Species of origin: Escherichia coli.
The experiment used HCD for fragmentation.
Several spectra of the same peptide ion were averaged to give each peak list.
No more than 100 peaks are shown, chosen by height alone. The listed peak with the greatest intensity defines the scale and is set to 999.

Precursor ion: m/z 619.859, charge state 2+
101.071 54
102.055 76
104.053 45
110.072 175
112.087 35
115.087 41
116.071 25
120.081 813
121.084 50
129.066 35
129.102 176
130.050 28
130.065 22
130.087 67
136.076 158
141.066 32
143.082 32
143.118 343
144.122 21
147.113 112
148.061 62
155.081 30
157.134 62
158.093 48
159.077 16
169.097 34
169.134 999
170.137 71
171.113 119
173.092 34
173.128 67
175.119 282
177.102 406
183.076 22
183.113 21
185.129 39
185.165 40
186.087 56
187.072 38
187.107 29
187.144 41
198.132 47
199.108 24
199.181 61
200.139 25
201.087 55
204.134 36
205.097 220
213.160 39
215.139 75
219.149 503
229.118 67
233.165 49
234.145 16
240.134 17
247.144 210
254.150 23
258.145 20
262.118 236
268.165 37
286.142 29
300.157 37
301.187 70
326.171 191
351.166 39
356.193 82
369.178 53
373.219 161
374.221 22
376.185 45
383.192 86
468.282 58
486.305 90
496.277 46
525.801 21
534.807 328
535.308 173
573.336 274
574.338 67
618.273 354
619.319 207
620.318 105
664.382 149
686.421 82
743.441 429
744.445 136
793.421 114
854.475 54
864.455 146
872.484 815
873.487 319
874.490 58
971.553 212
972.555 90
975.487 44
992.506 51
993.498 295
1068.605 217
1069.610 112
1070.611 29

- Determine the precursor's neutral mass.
  1237.703 Da [(m/z − 1.00728) × 2].

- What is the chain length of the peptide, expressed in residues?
  12 residues in total.

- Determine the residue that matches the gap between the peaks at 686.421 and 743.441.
  The gap is 57.020, which matches glycine (G), residue mass 57.021.

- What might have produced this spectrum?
  AVPVEGLSLPTR
Conf.: confident

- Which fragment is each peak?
  872.484,y8
743.441,y7
143.118,a2
534.807,y10++
873.487,y8 M+1
175.119,y1
573.336,y5
1068.605,y10
971.553,y9
326.171,internal-PVE
535.308,y10++ M+1
373.219,y3
744.445,y7 M+1
171.113,b2
1069.610,y10 M+1
486.305,y4
972.555,y9 M+1
383.192,internal-PVEG
686.421,y6
356.193,y3-NH3
102.055,Imm-E
574.338,y5 M+1
468.282,a5
874.490,y8 M+2
854.475,y8-H2O
158.093,y1-NH3
496.277,b5
300.157,internal-EGL
268.165,b3
112.087,Imm-R-NH3
286.142,internal-VEG
1070.611,y10 M+2
374.221,y3 M+1
144.122,a2 M+1
525.801,y10-H2O++
258.145,internal-GLS
240.134,internal-GLS-H2O

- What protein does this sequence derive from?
  Flagellar basal-body rod protein FlgF (flgF, P75938), residues 43 to 54.

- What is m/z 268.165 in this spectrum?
  m/z 268.165 corresponds to b3, i.e. the first 3 residues (AVP), charge 1+.